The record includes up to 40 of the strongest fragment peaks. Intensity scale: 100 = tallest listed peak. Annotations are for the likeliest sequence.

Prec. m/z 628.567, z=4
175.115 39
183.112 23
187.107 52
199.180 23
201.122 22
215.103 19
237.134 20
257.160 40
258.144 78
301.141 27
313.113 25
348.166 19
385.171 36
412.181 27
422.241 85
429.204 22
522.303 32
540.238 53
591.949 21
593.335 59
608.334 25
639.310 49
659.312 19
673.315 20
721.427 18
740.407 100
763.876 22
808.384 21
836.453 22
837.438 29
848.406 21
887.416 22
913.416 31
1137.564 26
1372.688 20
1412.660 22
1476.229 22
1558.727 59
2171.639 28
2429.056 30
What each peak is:
422.24: y3
721.43: y6
836.45: y7
257.16: y2-H2O
258.14: y2-NH3
313.11: b3-H2O
412.18: b4-H2O
540.24: b5-H2O
639.31: b6-H2O
1558.73: b15-H2O
887.42: b17-NH3(2+)
Candidate: QSDVQVHATLTGHSDVDLSVFQK
Confidence: 0.60

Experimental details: The sample under study is from Schistosoma mansoni. Conditions of this sample: material: male head; time: adult, 45 days after mouse infection; sex: male. Enzyme: trypsin.